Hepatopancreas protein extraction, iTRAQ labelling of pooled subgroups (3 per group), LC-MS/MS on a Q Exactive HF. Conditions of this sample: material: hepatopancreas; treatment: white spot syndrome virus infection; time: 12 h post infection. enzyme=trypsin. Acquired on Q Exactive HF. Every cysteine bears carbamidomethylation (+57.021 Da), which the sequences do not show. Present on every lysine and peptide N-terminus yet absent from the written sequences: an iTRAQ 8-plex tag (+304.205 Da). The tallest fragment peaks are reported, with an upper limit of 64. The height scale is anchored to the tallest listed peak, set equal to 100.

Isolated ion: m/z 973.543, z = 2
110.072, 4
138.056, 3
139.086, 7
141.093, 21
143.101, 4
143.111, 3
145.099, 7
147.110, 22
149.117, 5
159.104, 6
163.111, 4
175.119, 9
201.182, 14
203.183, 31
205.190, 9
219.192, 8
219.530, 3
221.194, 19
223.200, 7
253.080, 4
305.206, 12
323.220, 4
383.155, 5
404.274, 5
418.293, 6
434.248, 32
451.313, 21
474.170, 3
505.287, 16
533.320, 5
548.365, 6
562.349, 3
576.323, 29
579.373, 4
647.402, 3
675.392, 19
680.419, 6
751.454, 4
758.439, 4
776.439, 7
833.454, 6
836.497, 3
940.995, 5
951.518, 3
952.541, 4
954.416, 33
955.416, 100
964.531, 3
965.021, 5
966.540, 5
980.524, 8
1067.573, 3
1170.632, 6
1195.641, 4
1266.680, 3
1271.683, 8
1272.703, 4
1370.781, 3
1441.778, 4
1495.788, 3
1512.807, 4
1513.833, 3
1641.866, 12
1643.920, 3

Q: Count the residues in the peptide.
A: It has 13 residues.

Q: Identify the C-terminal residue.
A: Lysine [K].

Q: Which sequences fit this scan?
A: EAAVTGFSQATQK (confidence 99%)

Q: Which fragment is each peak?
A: 451.313 -> y1 | 579.373 -> y2 | 680.419 -> y3 | 751.454 -> y4 | 966.540 -> y6 | 1170.632 -> y8 | 1271.683 -> y9 | 1441.778 -> y11 | 1512.807 -> y12 | 434.248 -> b1 | 505.287 -> b2 | 576.323 -> b3 | 675.392 -> b4 | 776.439 -> b5 | 833.454 -> b6 | 980.524 -> b7 | 1067.573 -> b8 | 562.349 -> y2-NH3 | 1495.788 -> y12-NH3 | 758.439 -> b5-H2O | 647.402 -> a4 | 964.531 -> parent-H2O++ | 965.021 -> parent-NH3++

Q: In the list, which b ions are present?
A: b1, b2, b3, b4, b5, b6, b7 and b8.